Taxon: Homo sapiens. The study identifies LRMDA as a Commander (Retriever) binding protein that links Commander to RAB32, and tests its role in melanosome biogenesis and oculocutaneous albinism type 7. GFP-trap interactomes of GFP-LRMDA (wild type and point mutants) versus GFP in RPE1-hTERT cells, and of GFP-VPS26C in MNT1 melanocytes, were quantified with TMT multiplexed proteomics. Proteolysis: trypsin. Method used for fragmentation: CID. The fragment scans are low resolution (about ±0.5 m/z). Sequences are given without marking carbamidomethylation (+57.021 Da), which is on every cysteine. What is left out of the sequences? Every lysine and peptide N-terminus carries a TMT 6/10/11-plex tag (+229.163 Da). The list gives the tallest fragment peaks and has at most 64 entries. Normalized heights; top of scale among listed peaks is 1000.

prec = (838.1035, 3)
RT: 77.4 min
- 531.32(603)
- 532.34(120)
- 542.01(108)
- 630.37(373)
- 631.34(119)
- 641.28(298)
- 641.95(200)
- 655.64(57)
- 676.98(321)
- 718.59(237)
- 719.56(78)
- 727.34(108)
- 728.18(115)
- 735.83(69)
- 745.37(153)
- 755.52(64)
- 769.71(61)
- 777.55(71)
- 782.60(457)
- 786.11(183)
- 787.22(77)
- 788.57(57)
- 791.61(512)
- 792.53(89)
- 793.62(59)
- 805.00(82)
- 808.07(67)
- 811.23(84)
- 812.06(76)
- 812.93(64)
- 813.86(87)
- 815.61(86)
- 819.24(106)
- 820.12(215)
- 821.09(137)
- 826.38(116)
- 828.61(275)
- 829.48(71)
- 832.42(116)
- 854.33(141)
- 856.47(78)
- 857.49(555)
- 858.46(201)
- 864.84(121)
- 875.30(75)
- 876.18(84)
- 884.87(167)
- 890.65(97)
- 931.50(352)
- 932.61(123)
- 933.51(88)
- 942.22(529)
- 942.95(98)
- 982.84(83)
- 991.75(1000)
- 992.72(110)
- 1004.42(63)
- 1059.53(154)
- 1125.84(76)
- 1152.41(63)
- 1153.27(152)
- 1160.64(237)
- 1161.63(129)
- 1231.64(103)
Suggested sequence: TFHLEPQAQATQVSDVPATSR (firm)
Molecular formula: C106[13C]4H175N30[15N]O36
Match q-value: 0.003
Species: Homo sapiens
Identified fragments:
- y5, 531.32
- y5 isotope, 532.34
- b7++, 542.01
- y6, 630.37
- y6 isotope, 631.34
- b9++, 641.28
- b10++, 676.98
- b11-H2O++, 718.59
- y7-H2O or b11++, 727.34
- y7, 745.37
- b12-H2O++, 782.60
- b12++, 791.61
- y16++, 828.61
- y8, 832.42
- b5, 857.49
- b5 isotope, 858.46
- y9, 931.50
- y9 isotope, 932.61
- b15++, 942.22
- b16++, 991.75
- y10, 1059.53
- y11, 1160.64
- y11 isotope, 1161.63
- y12, 1231.64